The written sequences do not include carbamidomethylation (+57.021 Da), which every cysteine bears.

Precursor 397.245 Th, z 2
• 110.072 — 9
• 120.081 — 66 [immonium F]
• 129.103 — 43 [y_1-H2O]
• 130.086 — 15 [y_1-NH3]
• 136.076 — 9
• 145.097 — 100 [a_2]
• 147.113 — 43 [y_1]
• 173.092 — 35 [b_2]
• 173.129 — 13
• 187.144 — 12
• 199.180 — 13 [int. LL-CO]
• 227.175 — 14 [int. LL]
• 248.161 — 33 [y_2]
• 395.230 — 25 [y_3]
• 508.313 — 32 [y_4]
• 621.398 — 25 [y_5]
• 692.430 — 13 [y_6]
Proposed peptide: TALLFTK, probability 0.99
Elemental formula: C38H64N8O10
Matched intensity: 92%
Cleavages seen: 6 of 6
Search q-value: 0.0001
Source protein: BRCT domain-containing protein (A0A3Q7GZN2)
Location: 924-930
Taxon: Solanum lycopersicum
Neutral mass: 792.475 Da
Order taken from the database: none

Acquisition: The sample is from Solanum lycopersicum. The sample was digested using trypsin. Instrument of acquisition: Q Exactive.